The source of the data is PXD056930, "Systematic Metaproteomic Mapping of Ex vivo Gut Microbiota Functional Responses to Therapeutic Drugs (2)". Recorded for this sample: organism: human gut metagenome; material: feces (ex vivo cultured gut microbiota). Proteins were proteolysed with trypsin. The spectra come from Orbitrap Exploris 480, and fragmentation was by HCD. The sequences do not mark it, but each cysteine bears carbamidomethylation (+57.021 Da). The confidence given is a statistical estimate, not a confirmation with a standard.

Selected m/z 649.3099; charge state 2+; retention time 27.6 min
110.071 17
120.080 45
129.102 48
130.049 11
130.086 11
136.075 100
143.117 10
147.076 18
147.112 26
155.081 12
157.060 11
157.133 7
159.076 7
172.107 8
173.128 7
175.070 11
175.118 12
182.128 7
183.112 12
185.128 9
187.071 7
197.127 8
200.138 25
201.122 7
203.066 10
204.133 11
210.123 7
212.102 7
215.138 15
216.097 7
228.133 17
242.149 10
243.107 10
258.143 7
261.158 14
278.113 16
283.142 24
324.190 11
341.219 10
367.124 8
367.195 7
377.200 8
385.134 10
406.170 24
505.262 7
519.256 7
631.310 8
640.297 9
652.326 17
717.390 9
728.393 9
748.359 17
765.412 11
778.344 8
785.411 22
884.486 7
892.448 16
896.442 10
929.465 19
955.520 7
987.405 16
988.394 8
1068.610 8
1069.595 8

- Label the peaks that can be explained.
  y1+ +K	147.112
y3+ +TE	377.200
y4+ +Q	505.262
y5+ +F	652.326
y6+ +I	765.412
y7+ +M	896.442
y1-H2O+	129.102
y1-NH3+	130.086
y2-H2O+	258.143
b4-NH3+	385.134
a2+	172.107
p-H2O++	640.297
immonium F	120.080

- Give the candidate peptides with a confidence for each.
  #1 QADSMIFQTEK [99%]

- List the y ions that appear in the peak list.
  y1, y3, y4, y5, y6 and y7.